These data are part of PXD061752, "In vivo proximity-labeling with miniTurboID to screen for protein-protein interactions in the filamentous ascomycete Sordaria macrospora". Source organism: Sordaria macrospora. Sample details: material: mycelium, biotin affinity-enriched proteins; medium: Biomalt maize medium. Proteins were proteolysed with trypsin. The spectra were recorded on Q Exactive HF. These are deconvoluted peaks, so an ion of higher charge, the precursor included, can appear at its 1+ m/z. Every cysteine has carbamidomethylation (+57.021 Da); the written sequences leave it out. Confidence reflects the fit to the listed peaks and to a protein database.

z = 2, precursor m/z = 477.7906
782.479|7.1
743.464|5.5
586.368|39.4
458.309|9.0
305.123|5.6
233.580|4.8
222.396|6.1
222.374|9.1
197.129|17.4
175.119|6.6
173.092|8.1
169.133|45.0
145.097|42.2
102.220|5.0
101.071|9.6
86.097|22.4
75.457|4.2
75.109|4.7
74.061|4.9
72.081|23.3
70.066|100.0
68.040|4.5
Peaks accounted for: imm. P at 70.066, int(PV-CO) at 169.133, a2+ at 145.097, y5+ at 586.368, imm. V at 72.081, imm. L/I at 86.097, int(PV) at 197.129, imm. Q at 101.071, y4+ at 458.309, b2+ at 173.092, y1+ at 175.119, a1+ at 74.061
Best candidate: TAPVQLGLR
Est. probability: 99%
Chemical formula: C42H75N13O12
Monoisotopic mass: 953.5658 Da
Error: +0.9 ppm
Protein: Elongation factor 3 (SMACR_03040, A0A8S8ZNZ7)
Position in protein: 165-173
Taxon: Sordaria macrospora
Precursor neutral mass: 953.567 Da